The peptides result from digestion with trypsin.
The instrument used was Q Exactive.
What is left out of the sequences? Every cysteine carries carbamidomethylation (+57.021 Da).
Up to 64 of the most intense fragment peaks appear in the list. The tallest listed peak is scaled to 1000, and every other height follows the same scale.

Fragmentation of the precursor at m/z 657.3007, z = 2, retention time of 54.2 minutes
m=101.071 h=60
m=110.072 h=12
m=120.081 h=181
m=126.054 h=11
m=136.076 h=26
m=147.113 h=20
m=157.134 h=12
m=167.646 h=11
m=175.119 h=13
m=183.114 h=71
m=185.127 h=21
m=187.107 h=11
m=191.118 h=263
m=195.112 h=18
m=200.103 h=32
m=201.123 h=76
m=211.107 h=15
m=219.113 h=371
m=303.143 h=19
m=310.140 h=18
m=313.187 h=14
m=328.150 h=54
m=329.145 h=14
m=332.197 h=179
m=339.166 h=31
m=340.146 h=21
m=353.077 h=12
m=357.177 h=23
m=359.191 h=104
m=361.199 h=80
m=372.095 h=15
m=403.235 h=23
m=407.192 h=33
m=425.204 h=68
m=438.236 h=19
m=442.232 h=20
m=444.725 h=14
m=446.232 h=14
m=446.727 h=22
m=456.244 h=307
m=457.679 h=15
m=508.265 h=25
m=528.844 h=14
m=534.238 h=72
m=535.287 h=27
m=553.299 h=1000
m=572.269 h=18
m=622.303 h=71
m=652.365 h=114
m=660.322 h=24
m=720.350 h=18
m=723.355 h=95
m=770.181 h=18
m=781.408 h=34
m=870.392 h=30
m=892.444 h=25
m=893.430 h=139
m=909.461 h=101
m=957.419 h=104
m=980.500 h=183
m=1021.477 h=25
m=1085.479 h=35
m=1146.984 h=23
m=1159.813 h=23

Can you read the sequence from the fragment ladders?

The precursor is at m/z 657.3007, its charge is 2+, and its neutral mass is 1312.587 Da.

Stepping through the y ions from the C-terminus, beginning from water plus a proton (19.018):
y1 175.119: +156.101 = R
y2 361.199: +186.080 = W
y3 508.265: +147.066 = F
y4 622.303: +114.038 = N
y5 723.355: +101.052 = T
y6 870.392: +147.037 = M(+15.99)
y7 957.419: +87.027 = S
y8 1085.479: +128.060 = Q
Going from the last y ion to the whole peptide (MH+): 228.12 = a gap that may be D + L/I, or E + V (this step gives no order)

Partial sequence: (228.12 Da)QSM[Oxidation]TNFWR.

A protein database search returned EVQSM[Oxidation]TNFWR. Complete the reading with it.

EV weighs 228.111, for the gap of 228.12.
Peptide mass: 1312.587 Da (calculated).

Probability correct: 0.99
Annotation: 175.12 y1 +R, 361.20 y2 +W, 508.27 y3 +F, 622.30 y4 +N, 723.36 y5 +T, 870.39 y6 +M[Oxidation], 957.42 y7 +S, 1085.48 y8 +Q, 357.18 b3 +EVQ, 1021.48 y8-CH4SO, 534.24 y8-H2O++, 211.11 b2-H2O, 339.17 b3-H2O, 340.15 b3-NH3, 201.12 a2, 101.07 immonium Q, 120.08 immonium F
Likely also present: AFLAQEVPPPDK/2 at m/z 656.35, with 147.11 y1, 219.11 b2, 332.20 b3, 359.19 y3, 403.24 b4, 456.24 y4, 553.30 y5, 652.37 y6, 781.41 y7, 909.46 y8, 980.50 y9